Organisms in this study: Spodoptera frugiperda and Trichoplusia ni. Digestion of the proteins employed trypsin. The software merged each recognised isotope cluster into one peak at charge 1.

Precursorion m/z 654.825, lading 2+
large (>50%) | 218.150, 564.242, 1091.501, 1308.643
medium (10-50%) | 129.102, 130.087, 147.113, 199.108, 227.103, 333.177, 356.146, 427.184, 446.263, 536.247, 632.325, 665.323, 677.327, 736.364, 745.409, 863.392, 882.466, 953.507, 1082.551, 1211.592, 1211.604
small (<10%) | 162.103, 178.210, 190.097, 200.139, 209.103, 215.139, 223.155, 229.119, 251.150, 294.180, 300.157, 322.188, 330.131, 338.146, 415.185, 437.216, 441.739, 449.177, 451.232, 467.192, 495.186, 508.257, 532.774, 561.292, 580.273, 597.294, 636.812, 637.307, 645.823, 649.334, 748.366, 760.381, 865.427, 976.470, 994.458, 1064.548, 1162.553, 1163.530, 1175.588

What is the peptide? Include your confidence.
1. PEEAHIADLDAK [99%]

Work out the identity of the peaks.
| m/z | ion |
|---|---|
| 147.113 | y1 |
| 218.150 | y2 |
| 333.177 | y3 |
| 446.263 | y4 |
| 561.292 | y5 |
| 632.325 | y6 |
| 745.409 | y7 |
| 882.466 | y8 |
| 441.739 | y8²⁺ |
| 953.507 | y9 |
| 1082.551 | y10 |
| 1211.592 | y11 |
| 227.103 | b2 |
| 356.146 | b3 |
| 427.184 | b4 |
| 564.242 | b5 |
| 677.327 | b6 |
| 748.366 | b7 |
| 863.392 | b8 |
| 976.470 | b9 |
| 1091.501 | b10 |
| 129.102 | y1-H2O |
| 130.087 | y1-NH3 |
| 200.139 | y2-H2O |
| 1064.548 | y10-H2O |
| 532.774 | y10-H2O²⁺ |
| 597.294 | y11-H2O²⁺ |
| 199.108 | a2 |
| 536.247 | a5 |
| 649.334 | a6 |
| 645.823 | p-H2O²⁺ |
| 1308.643 | p |
| 209.103 | AH internal |
| 223.155 | HI-CO internal |
| 229.119 | DL internal |
| 251.150 | HI internal |
| 300.157 | IAD internal |
| 322.188 | AHI internal |
| 330.131 | EEA internal |
| 338.146 | EAH internal |
| 415.185 | ADLD internal |
| 437.216 | HIAD internal |
| 451.232 | EAHI internal |
| 467.192 | EEAH internal |

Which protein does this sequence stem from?
ATP-citrate synthase (LOC118278502, A0A9R0F5G6, Spodoptera frugiperda), residues 248 to 259; the same sequence is also encoded elsewhere (other genes: 3).

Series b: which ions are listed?
b2, b3, b4, b5, b6, b7, b8, b9 and b10.

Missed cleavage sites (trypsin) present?
Missed cleavages: none.